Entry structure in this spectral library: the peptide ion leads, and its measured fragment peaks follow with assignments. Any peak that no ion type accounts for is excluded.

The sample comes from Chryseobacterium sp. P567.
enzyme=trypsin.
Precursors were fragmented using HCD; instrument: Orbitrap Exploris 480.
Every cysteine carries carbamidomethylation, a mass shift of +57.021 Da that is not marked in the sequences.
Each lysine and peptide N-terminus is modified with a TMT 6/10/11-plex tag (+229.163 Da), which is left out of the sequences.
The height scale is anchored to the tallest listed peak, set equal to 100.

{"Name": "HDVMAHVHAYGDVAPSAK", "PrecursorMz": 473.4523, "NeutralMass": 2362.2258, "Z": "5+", "mz_array": [110.071, 136.076, 157.097, 167.081, 169.097, 181.108, 184.118, 185.092, 207.113, 209.103, 230.170, 235.107, 237.134, 241.631, 291.166, 307.197, 308.171, 316.202, 336.119, 339.235, 356.686, 367.229, 376.275, 386.201, 392.205, 407.157, 409.880, 447.312, 460.734, 464.233, 482.256, 483.243, 510.268, 516.334, 521.583, 534.344, 553.329, 569.792, 578.797, 581.324, 605.311, 613.386, 614.316, 631.397, 695.847, 712.363, 724.358, 755.406, 772.867, 773.368, 781.871, 783.398, 831.404, 892.465, 920.459, 991.533, 1019.528], "intensity_array": [43, 24, 14, 6, 2, 3, 4, 10, 3, 10, 18, 2, 4, 9, 10, 3, 3, 45, 6, 1, 4, 7, 42, 9, 3, 3, 6, 48, 23, 2, 28, 6, 16, 7, 56, 85, 2, 1, 44, 15, 1, 17, 39, 40, 12, 10, 8, 2, 2, 2, 100, 22, 7, 5, 19, 3, 22], "ann": ["immonium H", "immonium Y", "PS-CO internal", "PS-H2O internal", "AP internal", "AH-CO internal", "b1++", "PS internal", "AY-CO internal", "AH internal", "intact tag", "AY internal", "HV internal", "b2++", "b3++", "y4-H2O++", "AHV internal", "y4++", "YGD internal", "a1", "b4++", "b1", "y1", "b8+++", "b5++", "AYGD internal", "b9+++", "y2", "b6++", "b10+++", "b2", "b11+++", "b7++", "y3-H2O", "b12+++", "y3", "a3", "b8-H2O++", "b8++", "b3", "b9-H2O++", "y4-H2O", "b9++", "y4", "b10++", "b4", "b11++", "a5", "b12-H2O++", "b12-H2O++ 13C", "b12++", "b5", "b13++", "a6", "b6", "a7", "b7"]}
Match probability: 99%

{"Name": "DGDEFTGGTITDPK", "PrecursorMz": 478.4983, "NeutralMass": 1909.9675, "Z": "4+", "mz_array": [120.081, 141.066, 159.076, 187.144, 197.128, 198.088, 199.071, 215.139, 216.098, 217.082, 230.170, 237.168, 294.681, 317.146, 345.198, 376.276, 402.220, 473.329, 517.246, 588.356, 618.292, 628.283, 646.288, 671.392, 689.403, 765.362, 775.350, 793.356, 876.392, 894.402, 933.416, 951.422, 990.437, 1008.449, 1081.498, 1091.483, 1109.492], "intensity_array": [65, 3, 5, 6, 2, 5, 2, 3, 7, 4, 18, 61, 3, 4, 3, 53, 2, 100, 37, 8, 11, 2, 56, 2, 8, 7, 1, 19, 2, 4, 2, 3, 2, 5, 2, 7, 2], "ann": ["immonium F", "TG-H2O internal", "TG internal", "TI-CO internal", "TI-H2O internal", "TGG-H2O internal", "TD-H2O internal", "TI internal", "TGG internal", "TD internal", "intact tag", "y2++", "y3++", "TGGT internal", "b1", "y1", "b2", "y2", "b3", "y3", "a4", "b4-H2O", "b4", "y4-H2O", "y4", "a5", "b5-H2O", "b5", "b6-H2O", "b6", "b7-H2O", "b7", "b8-H2O", "b8", "a9", "b9-H2O", "b9"]}
Match probability: 99%

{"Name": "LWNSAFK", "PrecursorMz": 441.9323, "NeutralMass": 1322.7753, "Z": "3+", "mz_array": [120.081, 159.091, 230.170, 262.175, 315.259, 343.254, 359.249, 376.275, 523.343, 529.335, 594.380, 615.380, 643.376, 702.416, 712.397, 730.408, 784.421], "intensity_array": [100, 1, 43, 1, 10, 39, 1, 34, 19, 4, 3, 1, 7, 2, 4, 4, 2], "ann": ["immonium F", "immonium W", "intact tag", "y2++", "a1", "b1", "y1-NH3", "y1", "y2", "b2", "y3", "a3", "b3", "a4", "b4-H2O", "b4", "b5-NH3"]}
Match probability: 95%

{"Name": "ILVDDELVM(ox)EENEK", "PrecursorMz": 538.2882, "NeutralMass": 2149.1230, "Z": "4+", "mz_array": [230.170, 315.259, 343.254, 376.275, 456.338, 487.308, 505.318, 555.407, 602.339, 619.360, 670.433, 748.406, 785.460, 877.445, 914.501, 960.484, 1027.582], "intensity_array": [89, 7, 25, 100, 49, 8, 14, 18, 5, 22, 15, 10, 19, 10, 16, 5, 4], "ann": ["intact tag", "a1", "b1", "y1", "b2", "y2-H2O", "y2", "b3", "y3-NH3", "y3", "b4", "y4", "b5", "y5", "b6", "y6-CH4SO", "b7"]}
Match probability: 99%